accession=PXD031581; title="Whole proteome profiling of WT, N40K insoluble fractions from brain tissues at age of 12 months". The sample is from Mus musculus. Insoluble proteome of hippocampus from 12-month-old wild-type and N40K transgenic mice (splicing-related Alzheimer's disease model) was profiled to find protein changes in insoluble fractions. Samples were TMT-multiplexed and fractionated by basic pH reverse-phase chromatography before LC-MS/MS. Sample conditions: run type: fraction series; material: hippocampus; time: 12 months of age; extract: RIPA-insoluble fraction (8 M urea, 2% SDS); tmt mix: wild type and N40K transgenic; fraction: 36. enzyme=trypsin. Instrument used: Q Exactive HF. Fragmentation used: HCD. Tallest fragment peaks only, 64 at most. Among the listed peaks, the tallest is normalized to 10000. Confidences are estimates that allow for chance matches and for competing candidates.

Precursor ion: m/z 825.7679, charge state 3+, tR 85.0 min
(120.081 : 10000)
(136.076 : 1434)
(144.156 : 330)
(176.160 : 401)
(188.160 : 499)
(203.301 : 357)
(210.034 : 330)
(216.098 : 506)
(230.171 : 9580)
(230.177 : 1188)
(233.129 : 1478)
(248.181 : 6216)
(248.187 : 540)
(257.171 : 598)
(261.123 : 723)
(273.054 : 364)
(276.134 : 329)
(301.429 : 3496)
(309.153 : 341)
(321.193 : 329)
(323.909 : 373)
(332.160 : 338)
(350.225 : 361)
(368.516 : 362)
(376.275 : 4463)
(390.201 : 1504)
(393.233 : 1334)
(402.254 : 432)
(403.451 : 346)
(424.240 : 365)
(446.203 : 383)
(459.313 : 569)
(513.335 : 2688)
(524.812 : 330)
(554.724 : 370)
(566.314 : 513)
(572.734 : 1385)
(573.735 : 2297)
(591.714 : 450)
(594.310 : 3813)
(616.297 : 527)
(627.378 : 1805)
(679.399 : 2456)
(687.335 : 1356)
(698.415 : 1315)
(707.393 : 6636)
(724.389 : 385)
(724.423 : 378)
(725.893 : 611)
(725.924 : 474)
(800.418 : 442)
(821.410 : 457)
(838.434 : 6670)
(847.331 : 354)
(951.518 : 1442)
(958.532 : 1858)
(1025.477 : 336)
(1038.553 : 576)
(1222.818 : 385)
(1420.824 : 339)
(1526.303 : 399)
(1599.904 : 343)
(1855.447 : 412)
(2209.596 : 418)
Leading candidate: [TMT6plex]-YSNIMISQFGFPYANHK[TMT6plex], secure
Mods: a TMT 6/10/11-plex tag on the N-terminus and a TMT 6/10/11-plex tag on K17
Formula: C110[13C]8H173N25[15N]2O29S
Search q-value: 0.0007
Source protein: Exostosin-like 2 (Extl2, Q9ES89)
Location: 311-327
Taxon: Mus musculus
Residues the ladder does not order: S2-N3, Q8-F11, P12-Y13
Peak identities: imm F (120.081); imm Y (136.076); internal SQ (216.098); tag ion (230.171); internal PY-CO (233.129); y2++ (257.171); internal PY (261.123); internal QF (276.134); internal PYA (332.160); y1 (376.275); b1 (393.233); internal PYAN (446.203); y2 (513.335); a3 (566.314); b3 (594.310); y3 (627.378); a4 (679.399); y4 (698.415); b4 (707.393); b5-NH3 (821.410); b5 (838.434); b6 (951.518); y6 (958.532); b7 (1038.553)